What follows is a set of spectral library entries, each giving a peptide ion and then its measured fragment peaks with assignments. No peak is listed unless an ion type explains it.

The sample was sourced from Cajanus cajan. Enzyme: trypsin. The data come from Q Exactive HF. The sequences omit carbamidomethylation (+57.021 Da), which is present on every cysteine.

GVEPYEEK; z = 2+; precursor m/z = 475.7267
130.086	17	y1-NH3
136.076	66	Imm-Y
147.113	26	y1
157.097	58	b2
201.123	7	internal VE-CO
229.119	3	internal VE
233.129	35	internal PY-CO
241.083	3	internal EE-H2O
258.145	44	a3
259.092	4	internal EE
261.123	33	internal PY
265.119	10	internal YE-CO
276.155	35	y2
293.113	28	internal YE
333.160	10	y5++
372.155	9	internal EPY-H2O
387.187	63	y3-H2O
390.166	32	internal EPY
405.198	32	y3
422.157	15	internal YEE
519.209	26	internal EPYE
550.252	3	y4-H2O
568.261	52	y4
647.306	4	y5-H2O
665.314	100	y5
776.346	53	y6-H2O
794.354	13	y6
Probability: 99%

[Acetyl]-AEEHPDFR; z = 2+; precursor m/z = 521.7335
158.092	2	y1-NH3
175.119	18	y1
185.092	2	internal PD-CO
213.087	7	internal PD
239.114	2	internal EH-CO
241.082	2	internal EE-H2O
243.097	7	b2
249.098	6	internal EH-H2O
259.092	5	internal EE
267.109	7	internal EH
305.161	6	y2-NH3
322.187	100	y2
336.166	7	y5++
350.145	5	internal HPD
420.188	5	y3-NH3
437.214	5	y3
481.204	5	a4
509.199	8	b4
517.241	7	y4-NH3
534.267	44	y4
671.325	14	y5
721.276	6	b6
800.367	6	y6
929.412	2	y7
Probability: 99%

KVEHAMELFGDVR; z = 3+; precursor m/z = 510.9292
158.093	5	y1-NH3
175.119	20	y1
201.123	14	internal VE-CO
209.103	5	internal HA
229.118	7	internal VE
239.126	4	b4-NH3++
247.640	8	b4++
249.098	4	internal EH-H2O
257.160	6	y2-NH3
261.090	4	internal ME
267.109	6	internal EH
274.187	100	y2
283.158	8	b5++
320.122	6	internal FGD
338.146	6	internal EHA
366.177	4	internal VEH
404.687	5	b7-NH3++
413.200	8	b7++
429.209	3	y4-NH3
446.235	18	y4
469.184	6	internal EHAM
477.241	5	b4-NH3
494.272	14	b4
548.282	6	b5-NH3
565.309	11	b5
593.304	32	y5
696.349	5	b6
706.389	15	y6
817.421	3	y7-H2O
825.391	10	b7
835.430	14	y7
938.475	6	b8
966.473	5	y8
1037.511	5	y9
Probability: 99%

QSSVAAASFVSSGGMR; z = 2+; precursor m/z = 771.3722
175.119	8	y1
188.103	6	a2
198.087	7	b2-H2O
216.097	23	b2
258.145	5	internal SVA
285.120	10	b3-H2O
303.129	7	b3
385.170	25	b4-NH3
456.208	20	b5-NH3
594.265	25	y6
693.334	18	y7
762.364	10	precursor-H2O++
840.401	23	y8
927.438	60	y9
998.468	58	y10
1069.510	70	y11
1140.543	100	y12
1239.623	13	y13
1326.646	31	y14
1413.689	6	y15
Probability: 99%

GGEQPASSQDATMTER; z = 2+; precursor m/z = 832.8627
141.102	7	internal PA-CO
169.097	6	internal PA
175.119	7	y1
187.071	2	internal GE
216.098	2	a3
240.097	7	internal EQ-H2O
244.093	20	b3
256.129	2	internal PAS
258.108	4	internal EQ
372.151	3	b4
405.208	8	y3
536.249	8	y4
540.241	2	b6
586.247	2	internal PASSQD
637.298	7	y5
638.287	3	y12-H2O++
647.289	12	y12++
702.314	10	y13-H2O++
708.334	24	y6
823.363	18	y7
951.424	11	y8
1038.452	25	y9
1125.484	36	y10
1196.522	15	y11
1275.563	3	y12-H2O
1276.551	3	y12-NH3
1293.574	100	y12
Probability: 99%